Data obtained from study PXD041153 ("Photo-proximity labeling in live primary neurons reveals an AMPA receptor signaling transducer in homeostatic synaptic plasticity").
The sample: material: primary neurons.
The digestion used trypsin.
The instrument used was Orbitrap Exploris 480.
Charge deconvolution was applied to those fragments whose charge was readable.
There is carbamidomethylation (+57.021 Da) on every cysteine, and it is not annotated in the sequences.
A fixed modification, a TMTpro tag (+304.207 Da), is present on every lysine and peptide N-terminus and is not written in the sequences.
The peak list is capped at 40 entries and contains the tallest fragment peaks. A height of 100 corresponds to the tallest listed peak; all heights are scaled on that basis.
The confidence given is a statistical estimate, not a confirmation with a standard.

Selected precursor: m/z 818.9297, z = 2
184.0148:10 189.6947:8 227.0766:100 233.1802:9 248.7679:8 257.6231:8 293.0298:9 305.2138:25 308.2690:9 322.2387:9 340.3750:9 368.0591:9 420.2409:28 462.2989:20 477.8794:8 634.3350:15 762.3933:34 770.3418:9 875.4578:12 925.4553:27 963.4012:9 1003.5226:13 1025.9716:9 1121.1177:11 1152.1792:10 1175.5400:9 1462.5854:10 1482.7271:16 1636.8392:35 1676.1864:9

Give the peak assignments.
mz,ion
305.2138,tag ion
420.2409,b1
634.3350,b3
762.3933,b5
875.4578,y4
925.4553,b6
1003.5226,y6
1636.8392,precursor

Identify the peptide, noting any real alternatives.
DVDGAYM[Oxidation]NK 0.99